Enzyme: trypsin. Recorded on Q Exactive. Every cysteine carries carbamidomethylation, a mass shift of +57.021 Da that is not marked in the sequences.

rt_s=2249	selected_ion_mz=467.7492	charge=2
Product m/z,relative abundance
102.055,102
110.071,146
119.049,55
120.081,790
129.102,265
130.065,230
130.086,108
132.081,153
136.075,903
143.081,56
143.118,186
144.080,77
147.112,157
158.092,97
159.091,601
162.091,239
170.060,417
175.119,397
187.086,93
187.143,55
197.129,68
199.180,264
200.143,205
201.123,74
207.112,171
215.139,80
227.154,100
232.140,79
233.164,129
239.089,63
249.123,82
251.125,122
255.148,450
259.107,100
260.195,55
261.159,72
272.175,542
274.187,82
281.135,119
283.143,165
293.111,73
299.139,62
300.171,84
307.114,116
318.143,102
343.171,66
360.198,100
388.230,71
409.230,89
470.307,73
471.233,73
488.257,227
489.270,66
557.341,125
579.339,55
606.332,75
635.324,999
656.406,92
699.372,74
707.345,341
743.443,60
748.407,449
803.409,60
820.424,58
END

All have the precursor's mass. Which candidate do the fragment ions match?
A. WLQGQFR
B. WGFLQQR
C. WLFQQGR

Answer: C
Count the b and y ions that match: 4 for A, 2 for B and 7 for C.

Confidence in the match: 0.99
Interpreted peaks: 635.32 = y5, 120.08 = immonium F, 159.09 = immonium W, 272.18 = a2, 748.41 = y6, 175.12 = y1, 488.26 = y4, 360.20 = y3, 158.09 = y1-NH3, 300.17 = b2, 232.14 = y2, 471.23 = y4-NH3, 343.17 = y3-NH3